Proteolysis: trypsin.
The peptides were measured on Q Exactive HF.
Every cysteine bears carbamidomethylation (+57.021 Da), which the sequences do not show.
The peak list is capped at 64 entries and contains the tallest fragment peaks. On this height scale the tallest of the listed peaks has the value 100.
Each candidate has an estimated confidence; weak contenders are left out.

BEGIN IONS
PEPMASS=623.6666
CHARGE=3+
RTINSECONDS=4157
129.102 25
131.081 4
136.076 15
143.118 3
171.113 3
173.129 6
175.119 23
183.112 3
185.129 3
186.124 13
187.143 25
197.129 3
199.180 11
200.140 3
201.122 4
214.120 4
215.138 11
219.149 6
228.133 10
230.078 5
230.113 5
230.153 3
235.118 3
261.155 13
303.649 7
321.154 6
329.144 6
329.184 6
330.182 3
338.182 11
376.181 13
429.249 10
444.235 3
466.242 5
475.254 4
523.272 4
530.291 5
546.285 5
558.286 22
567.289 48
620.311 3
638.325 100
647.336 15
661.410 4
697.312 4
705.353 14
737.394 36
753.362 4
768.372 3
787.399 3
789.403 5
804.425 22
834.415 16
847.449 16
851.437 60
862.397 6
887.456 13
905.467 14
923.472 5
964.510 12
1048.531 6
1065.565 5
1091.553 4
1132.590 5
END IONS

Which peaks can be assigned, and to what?
y(1) = 175.119, y(2) = 338.182, y(3) = 466.242, y(4) = 567.289, y(5) = 638.325, y(6) = 737.394, y(7) = 851.437, y(8) = 964.510, y(9) = 1065.565, b(2) = 230.153, b(4)^2 = 230.113, b(5) = 558.286, b(6) = 705.353, b(7) = 804.425, b(8) = 905.467, b(10) = 1132.590, y(2)-NH3 = 321.154, y(5)-H2O = 620.311, y(7)-NH3 = 834.415, y(9)-NH3 = 1048.531, b(7)-NH3 = 787.399, b(8)-H2O = 887.456, b(8)-H2O^2 = 444.235, a(5) = 530.291, internal VA-CO = 143.118, internal VA = 171.113, internal VT-CO = 173.129, internal VT-H2O = 183.112, internal NV-CO = 186.124, internal TL-CO = 187.143, internal TL-H2O = 197.129, internal LN-CO = 200.140, internal VT = 201.122, internal NV = 214.120, internal TL = 215.138, internal LN = 228.133, internal DN = 230.078, internal DNV = 329.144, internal TLN = 329.184, imm(Y) = 136.076

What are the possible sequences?
TKDNVFVTLNVATQYR
Conf.: 98%